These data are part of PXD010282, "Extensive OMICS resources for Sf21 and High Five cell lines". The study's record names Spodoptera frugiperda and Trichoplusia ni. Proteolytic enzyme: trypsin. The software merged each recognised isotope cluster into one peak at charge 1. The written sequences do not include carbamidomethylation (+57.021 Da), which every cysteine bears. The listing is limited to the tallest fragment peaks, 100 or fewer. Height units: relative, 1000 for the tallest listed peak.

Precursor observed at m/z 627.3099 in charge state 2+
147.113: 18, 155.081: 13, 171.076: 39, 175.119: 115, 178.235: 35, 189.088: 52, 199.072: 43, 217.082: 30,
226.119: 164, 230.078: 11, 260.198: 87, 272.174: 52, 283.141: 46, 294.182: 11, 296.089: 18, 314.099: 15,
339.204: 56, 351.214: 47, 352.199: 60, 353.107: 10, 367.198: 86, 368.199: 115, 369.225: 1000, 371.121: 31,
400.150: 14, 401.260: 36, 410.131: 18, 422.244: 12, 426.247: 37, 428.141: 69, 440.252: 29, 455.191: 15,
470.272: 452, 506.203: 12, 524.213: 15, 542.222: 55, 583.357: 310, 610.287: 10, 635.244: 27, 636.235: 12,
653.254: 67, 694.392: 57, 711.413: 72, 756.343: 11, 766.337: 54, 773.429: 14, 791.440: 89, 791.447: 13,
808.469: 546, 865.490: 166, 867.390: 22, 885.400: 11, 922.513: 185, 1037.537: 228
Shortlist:
* ESN(deam)GGPQLTPPR (high)
Modified residues: deamidation on N3; Chemical formula: C52H84N16O20; Calculated monoisotopic mass: 1252.6048 Da; Precursor mass error: +0.4 ppm; Backbone bonds with an ion: 10 of 11; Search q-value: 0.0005; Species: Trichoplusia ni; Precursor neutral mass: 1252.605 Da
Labelled peaks:
  175.119 y(1) +R
  272.174 y(2) +P
  369.225 y(3) +P
  470.272 y(4) +T
  583.357 y(5) +L
  711.413 y(6) +Q
  808.469 y(7) +P
  865.490 y(8) +G
  922.513 y(9) +G
  1037.537 y(10) +N(deam)
  217.082 b(2) +ES
  885.400 b(9)
  351.214 y(3)-H2O
  352.199 y(3)-NH3
  694.392 y(6)-NH3
  791.440 y(7)-NH3
  199.072 b(2)-H2O
  314.099 b(3)-H2O
  371.121 b(4)-H2O
  428.141 b(5)-H2O
  653.254 b(7)-H2O
  766.337 b(8)-H2O
  867.390 b(9)-H2O
  189.088 a(2)
  155.081 internal GP
  226.119 internal PQ
  230.078 internal N(deam)GG
  283.141 internal GPQ
  339.204 internal PQL
  440.252 internal PQLT